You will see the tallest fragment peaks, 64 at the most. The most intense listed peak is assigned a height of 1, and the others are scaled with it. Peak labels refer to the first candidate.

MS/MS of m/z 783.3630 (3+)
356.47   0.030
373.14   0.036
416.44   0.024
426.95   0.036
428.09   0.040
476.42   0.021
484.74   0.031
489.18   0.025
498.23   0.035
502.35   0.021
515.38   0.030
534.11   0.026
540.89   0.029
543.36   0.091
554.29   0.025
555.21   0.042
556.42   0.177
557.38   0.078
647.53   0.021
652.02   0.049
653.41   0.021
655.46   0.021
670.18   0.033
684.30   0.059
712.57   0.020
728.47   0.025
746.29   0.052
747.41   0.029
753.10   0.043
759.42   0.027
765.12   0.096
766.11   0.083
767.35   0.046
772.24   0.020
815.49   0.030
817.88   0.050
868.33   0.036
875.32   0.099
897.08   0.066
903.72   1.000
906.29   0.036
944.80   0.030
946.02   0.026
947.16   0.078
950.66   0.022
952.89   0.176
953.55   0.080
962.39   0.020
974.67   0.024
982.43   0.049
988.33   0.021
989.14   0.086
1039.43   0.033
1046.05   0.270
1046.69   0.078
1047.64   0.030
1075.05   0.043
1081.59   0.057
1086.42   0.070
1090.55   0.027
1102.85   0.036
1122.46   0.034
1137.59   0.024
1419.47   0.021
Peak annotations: 556.42: y(4), 684.30: y(5) +Q, 875.32: y(14)^2, 903.72: y(15)^2 +G, 952.89: y(16)^2 +V, 1046.05: y(18)^2 +DA, 1081.59: y(19)^2 +A, 373.14: b(3) +WAD, 543.36: b(5) +AV, 897.08: b(16)^2, 1090.55: b(10)-H2O, 557.38: y(4)+i
Proposed peptides:
1. WADAVGDE(me)SYAWDALQPHFR (possible, 60%)
2. WADAVGD(me)ESYAWDALQPHFR (unlikely, 10%)
3. WADAVGDESYAWD(me)ALQPHFR (unlikely, 10%)
4. anything else (unlikely, 20%)
Neutral mass: 2347.067 Da

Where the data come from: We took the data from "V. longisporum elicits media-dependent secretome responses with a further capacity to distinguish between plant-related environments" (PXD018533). Species sampled: Verticillium longisporum. The study compares the secreted proteins (exoproteome) of the vascular plant pathogen Verticillium longisporum grown in different media, including non-plant media, pectin-rich simulated xylem medium and xylem sap extracted from Brassica napus. Pre-grown mycelium was shifted into each medium for four days, and supernatant proteins were analysed by gel-based label-free LC-MS/MS. Sample details: strain: Vl43; material: culture supernatant (exoproteome); medium: simulated xylem medium; time: 4 days in test medium after 4 days pre-culture. Peptides were produced with trypsin as the protease. MS/MS on LTQ Orbitrap Velos, fragmentation by CID. Expect fragment mass errors of up to 0.5 m/z.